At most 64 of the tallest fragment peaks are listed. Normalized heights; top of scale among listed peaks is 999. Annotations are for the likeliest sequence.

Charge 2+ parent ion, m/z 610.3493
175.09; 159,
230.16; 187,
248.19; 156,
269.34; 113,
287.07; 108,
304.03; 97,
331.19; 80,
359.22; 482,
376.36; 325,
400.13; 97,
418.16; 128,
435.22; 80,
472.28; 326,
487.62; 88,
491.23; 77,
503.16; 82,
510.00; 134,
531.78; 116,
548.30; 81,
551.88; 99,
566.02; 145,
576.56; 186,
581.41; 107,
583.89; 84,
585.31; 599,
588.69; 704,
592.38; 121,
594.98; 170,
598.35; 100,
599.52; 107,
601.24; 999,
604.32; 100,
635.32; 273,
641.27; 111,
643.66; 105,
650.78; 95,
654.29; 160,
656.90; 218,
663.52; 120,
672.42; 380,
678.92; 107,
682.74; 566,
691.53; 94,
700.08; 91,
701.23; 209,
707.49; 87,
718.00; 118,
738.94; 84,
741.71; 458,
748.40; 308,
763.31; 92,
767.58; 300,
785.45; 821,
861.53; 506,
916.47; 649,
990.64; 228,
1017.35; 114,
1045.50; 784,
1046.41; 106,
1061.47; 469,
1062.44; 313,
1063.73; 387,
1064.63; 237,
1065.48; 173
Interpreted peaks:
precursor-H2O^2+ 601.24
b5 785.45
b7 1045.50
b6 916.47
b3 585.31
y7 861.53
b1 359.22
b4 672.42
b2 472.28
y6 748.40
y5 635.32
b4-H2O 654.29
y1 175.09
y3-NH3 418.16
b7 isotope 1046.41
y2 304.03
y4 548.30
y3 435.22
a1 331.19
Top candidate: [+229.1629]-EIISLMER
Match probability: 0.99
Chemical formula: C50[13C]4H95N12[15N]O16S
Calculated monoisotopic mass: 1218.6845 Da
Precursor error: -0.4 ppm
Matched intensity: 46%
Backbone bonds with an ion: 7 of 7
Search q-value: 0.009
From protein: Receptor-interacting serine/threonine-protein kinase 1 (Ripk1, Q60855)
Protein's organism: Mus musculus
Observed mass: 1218.684 Da
Order taken from the database: none

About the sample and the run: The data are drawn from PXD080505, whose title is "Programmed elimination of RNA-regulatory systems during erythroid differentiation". The study's record names Homo sapiens and Mus musculus. Recorded for this sample: material: sorted blood reticulocytes; method: TMT multiplexed, SPS-MS3 with FAIMS; fraction: BPRP fraction 07. Proteolysis was carried out with trypsin. Peptide fragmentation: CID. Low-resolution MS/MS; allow 0.5 m/z on fragment masses.